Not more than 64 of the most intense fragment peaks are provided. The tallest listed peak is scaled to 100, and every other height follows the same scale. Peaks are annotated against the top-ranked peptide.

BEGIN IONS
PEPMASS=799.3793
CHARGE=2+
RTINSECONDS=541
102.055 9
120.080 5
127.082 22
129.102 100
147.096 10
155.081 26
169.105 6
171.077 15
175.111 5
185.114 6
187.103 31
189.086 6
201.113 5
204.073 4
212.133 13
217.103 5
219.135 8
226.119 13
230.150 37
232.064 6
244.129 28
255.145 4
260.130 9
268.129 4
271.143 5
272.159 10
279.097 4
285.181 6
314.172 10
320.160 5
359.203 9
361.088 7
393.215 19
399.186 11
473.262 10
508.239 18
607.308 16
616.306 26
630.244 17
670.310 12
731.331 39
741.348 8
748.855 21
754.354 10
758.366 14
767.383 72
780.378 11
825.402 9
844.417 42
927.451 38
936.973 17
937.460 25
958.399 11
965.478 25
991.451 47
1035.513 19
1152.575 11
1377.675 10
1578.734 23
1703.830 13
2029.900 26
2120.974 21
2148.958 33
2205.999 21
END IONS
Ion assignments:
  359.20 y3 +SPR
  616.31 y5 +EQ
  731.33 y6 +D
  844.42 y7 +I
  991.45 y8 +M[Oxidation]
  748.86 y12^2
  230.15 b2 +TK
  393.22 b3 +Y
  508.24 b4 +D
  607.31 b5 +V
  255.15 y2-NH3
  927.45 y8-CH4SO
  767.38 prec-CH4SO^2
  102.06 Imm-E
First choice: TKYDVM[Oxidation]IDEQSPR - 0.99
Chemical formula: C67H108N18O25S
Calculated mass: 1596.7454 Da
Backbone bonds with an ion: 9 of 12
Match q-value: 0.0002
Order not fixed by the main ion series: E9-Q10, S11-R13

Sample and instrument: The peptides come from proteins digested with trypsin.